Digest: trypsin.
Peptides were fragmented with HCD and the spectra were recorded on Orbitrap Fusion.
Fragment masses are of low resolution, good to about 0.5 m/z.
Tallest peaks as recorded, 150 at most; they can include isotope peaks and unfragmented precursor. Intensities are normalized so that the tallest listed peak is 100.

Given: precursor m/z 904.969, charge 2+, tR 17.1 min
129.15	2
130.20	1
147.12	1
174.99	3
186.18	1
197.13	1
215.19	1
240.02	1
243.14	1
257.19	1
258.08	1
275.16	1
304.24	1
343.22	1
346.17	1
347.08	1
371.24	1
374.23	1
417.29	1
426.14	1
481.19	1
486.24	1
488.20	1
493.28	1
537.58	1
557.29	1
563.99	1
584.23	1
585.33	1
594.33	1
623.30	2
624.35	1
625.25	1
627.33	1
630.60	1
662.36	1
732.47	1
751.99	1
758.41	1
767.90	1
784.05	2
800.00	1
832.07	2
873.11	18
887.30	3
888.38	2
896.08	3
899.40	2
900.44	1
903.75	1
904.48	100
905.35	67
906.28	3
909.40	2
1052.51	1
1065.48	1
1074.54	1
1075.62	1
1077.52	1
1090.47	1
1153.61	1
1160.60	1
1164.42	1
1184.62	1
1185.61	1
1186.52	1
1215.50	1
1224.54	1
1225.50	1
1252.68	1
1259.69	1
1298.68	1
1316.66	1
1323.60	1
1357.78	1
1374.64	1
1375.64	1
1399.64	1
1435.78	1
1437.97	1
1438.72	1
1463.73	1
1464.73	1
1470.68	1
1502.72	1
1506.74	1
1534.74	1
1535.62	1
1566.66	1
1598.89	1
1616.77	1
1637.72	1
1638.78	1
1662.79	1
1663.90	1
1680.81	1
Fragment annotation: 129.15 = y1-H2O; 147.12 = y1; 215.19 = a2; 243.14 = b2; 257.19 = y2-H2O; 258.08 = y2-NH3; 275.16 = y2; 346.17 = y3; 371.24 = b3; 486.24 = b4; 493.28 = y4; 557.29 = a5; 585.33 = b5; 594.33 = y5; 662.36 = y11^2; 784.05 = y13^2; 832.07 = b14^2; 896.08 = prec-H2O^2; 1077.52 = y9; 1224.54 = y10; 1225.50 = y10 isotope; 1316.66 = b11; 1323.60 = y11; 1438.72 = y12; 1463.73 = b12; 1464.73 = b12 isotope; 1534.74 = b13; 1535.62 = b13 isotope; 1662.79 = b14
Putative peptide: LEKDVM[Oxidation]AQRQTFAQK
Confidence: confident, 99%
Other contenders: none found
Elemental formula: C77H129N23O25S
Theoretical neutral mass: 1807.9251 Da
Intensity explained: 11%
Bond coverage: 10 of 14
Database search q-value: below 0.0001
Observed mass: 1807.923 Da